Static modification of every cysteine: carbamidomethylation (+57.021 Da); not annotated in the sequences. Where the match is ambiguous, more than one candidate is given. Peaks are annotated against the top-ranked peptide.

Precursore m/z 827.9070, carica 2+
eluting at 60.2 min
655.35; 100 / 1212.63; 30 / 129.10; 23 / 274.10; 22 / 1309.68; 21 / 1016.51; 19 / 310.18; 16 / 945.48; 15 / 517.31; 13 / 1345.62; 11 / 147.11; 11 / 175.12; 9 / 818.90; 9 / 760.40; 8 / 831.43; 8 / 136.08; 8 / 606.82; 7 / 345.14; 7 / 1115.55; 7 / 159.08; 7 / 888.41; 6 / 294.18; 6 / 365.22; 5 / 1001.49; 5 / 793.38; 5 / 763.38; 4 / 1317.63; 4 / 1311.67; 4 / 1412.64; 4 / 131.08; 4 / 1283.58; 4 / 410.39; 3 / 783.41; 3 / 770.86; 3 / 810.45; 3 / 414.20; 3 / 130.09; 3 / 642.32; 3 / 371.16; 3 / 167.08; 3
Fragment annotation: [(147.11, "y1+"), (310.18, "y2+"), (1309.68, "y11+"), (655.35, "y11++"), (763.38, "y13++"), (888.41, "b8+"), (1001.49, "b9+"), (1115.55, "b10+"), (1345.62, "b12+"), (129.10, "y1-H2O+"), (130.09, "y1-NH3+"), (1317.63, "a12+"), (818.90, "parent-H2O++"), (274.10, "internal SGE"), (345.14, "internal NTE"), (414.20, "internal GELN"), (136.08, "imm. Y")]
ID: ETDRLSGELNTEYK 90%
Mods: none; Precursor mass error: +9.0 ppm; Backbone bonds with an ion: 7 of 13; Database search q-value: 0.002; Protein match: Voltage-dependent anion-selective channel protein 2 (DPMN_181893, A0A9D4DEK2); Location: 49-62; Observed mass: 1653.799 Da

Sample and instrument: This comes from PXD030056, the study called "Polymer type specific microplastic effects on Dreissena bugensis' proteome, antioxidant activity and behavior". The origin of the sample is Dreissena rostriformis bugensis. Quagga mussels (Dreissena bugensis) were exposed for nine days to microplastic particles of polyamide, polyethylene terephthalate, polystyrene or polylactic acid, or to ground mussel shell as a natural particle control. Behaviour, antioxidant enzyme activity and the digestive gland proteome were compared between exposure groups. Conditions of this sample: material: digestive gland. Digestion of the proteins employed trypsin. Acquired on Q Exactive HF-X.